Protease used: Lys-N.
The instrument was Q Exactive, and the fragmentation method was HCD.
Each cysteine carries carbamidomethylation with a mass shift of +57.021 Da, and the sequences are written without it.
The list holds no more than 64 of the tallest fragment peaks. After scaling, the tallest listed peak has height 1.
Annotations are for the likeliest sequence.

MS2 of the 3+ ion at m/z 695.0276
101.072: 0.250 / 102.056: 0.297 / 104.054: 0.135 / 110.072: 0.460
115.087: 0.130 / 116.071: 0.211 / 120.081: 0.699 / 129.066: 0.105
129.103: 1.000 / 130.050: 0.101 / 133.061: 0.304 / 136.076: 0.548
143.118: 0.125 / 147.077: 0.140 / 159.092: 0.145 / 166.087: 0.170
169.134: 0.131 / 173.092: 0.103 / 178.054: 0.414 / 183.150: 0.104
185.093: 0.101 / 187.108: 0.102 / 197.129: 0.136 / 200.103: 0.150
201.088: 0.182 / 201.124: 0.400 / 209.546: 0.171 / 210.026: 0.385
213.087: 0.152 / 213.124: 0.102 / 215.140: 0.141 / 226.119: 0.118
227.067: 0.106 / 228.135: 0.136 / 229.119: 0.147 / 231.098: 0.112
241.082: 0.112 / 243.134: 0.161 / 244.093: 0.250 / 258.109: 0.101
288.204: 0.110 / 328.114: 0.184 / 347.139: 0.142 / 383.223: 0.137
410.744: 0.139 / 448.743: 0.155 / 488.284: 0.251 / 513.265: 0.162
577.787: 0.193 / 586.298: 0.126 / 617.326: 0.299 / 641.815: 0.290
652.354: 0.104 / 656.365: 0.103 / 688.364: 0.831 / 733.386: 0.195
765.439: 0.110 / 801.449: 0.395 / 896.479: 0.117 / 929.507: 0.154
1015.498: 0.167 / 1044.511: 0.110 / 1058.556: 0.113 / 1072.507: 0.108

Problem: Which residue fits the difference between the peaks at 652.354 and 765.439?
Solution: The gap equals 113.085 and corresponds to leucine or isoleucine (L/I), which has a residue mass of 113.084.

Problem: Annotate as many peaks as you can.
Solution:
m/z 101.072: imm. Q
m/z 102.056: imm. E
m/z 104.054: imm. M
m/z 110.072: imm. H
m/z 288.204: y2
m/z 383.223: b6²⁺
m/z 448.743: b7²⁺
m/z 488.284: y4
m/z 513.265: b8²⁺
m/z 577.787: b9²⁺
m/z 617.326: y5
m/z 641.815: b10²⁺
m/z 652.354: b5
m/z 688.364: y6
m/z 765.439: b6
m/z 801.449: y7
m/z 896.479: b7
m/z 929.507: y8
m/z 1058.556: y9

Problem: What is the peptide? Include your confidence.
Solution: KRHTELMEEQLAEAERL
Confidence: 0.99